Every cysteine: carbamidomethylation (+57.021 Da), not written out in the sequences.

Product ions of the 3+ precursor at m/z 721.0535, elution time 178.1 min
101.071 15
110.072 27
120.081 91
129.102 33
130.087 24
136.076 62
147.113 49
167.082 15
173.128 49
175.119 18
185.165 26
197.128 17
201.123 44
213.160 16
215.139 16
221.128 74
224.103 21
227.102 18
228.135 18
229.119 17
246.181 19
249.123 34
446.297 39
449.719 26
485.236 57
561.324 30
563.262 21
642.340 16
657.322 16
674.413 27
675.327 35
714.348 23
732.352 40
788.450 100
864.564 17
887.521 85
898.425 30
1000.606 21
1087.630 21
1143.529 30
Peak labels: 788.450 [y7]; 120.081 [Imm-F]; 887.521 [y8]; 147.113 [y1]; 173.128 [int(SL-CO)]; 201.123 [int(SL)]; 732.352 [b7]; 446.297 [y4]; 675.327 [b6]; 129.102 [y1-H2O]; 1143.529 [b12-H2O]; 898.425 [b9-H2O]; 561.324 [y5]; 674.413 [y6]; 185.165 [int(LV-CO)]; 130.087 [y1-NH3]; 714.348 [b7-H2O]; 1000.606 [y9]; 1087.630 [y10]; 246.181 [y2]; 227.102 [int(PE)]; 228.135 [int(NL)]; 229.119 [int(LD)]; 657.322 [b6-H2O]; 215.139 [y4-NH3²⁺]; 213.160 [int(LV)]
Leading candidate: TPESFLGPSASSLVNLDSLVK
Estimated confidence: 0.99
PTMs: none; Chemical formula: C96H157N23O33; Precursor mass error: +3.4 ppm; Matched intensity: 69%; Protein: Epsin-3 (EPN3, Q9H201); Location: 495-515; Precursor neutral mass: 2160.139 Da

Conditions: The sample material stems from Homo sapiens. Recorded for this sample: material: prostate tissue, formalin-fixed paraffin-embedded; method: Super-SILAC spike-in standard, SAX fractionation, Q Exactive; extract: whole cell protein extract, FASP digest. The peptides come from proteins digested with trypsin. These are HCD spectra.